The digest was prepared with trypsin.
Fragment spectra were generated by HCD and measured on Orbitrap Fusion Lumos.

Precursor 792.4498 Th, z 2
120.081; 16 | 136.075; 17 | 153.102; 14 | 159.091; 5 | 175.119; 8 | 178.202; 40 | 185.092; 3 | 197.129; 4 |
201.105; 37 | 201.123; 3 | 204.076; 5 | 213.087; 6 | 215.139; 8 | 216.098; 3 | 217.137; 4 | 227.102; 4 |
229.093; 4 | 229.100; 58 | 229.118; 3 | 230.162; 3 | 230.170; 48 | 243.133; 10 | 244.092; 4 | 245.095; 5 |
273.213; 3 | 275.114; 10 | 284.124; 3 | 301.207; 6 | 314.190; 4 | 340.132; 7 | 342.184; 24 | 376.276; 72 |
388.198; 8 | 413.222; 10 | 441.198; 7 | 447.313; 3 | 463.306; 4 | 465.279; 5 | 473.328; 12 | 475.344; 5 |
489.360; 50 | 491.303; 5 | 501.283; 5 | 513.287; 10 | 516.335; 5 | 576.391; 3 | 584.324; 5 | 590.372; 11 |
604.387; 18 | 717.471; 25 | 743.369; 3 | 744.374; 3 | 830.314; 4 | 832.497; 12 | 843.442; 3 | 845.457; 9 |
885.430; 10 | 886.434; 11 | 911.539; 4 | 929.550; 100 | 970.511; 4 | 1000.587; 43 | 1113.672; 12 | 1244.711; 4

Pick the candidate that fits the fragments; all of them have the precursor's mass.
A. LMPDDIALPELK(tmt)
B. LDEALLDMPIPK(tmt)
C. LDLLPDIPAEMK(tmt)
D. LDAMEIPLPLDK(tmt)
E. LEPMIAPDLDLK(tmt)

Answer: E
b and y ions matched: 3 for A, 5 for B, 2 for C, 4 for D and 11 for E.

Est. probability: 99%
Interpreted peaks: [(185.092, "internal-PD-CO"), (201.105, "internal-PM-CO"), (201.123, "internal-DL-CO"), (213.087, "internal-PD"), (215.139, "a2"), (227.102, "internal-EP"), (229.100, "internal-PM"), (229.118, "internal-DL"), (230.170, "cleaved tag"), (243.133, "b2"), (284.124, "internal-APD"), (342.184, "internal-PMI"), (376.276, "y1"), (413.222, "internal-PMIA"), (441.198, "internal-PDLD"), (465.279, "y6²⁺"), (489.360, "y2"), (604.387, "y3"), (717.471, "y4"), (832.497, "y5"), (911.539, "y6-H2O"), (929.550, "y6"), (1000.587, "y7"), (1113.672, "y8"), (1244.711, "y9")]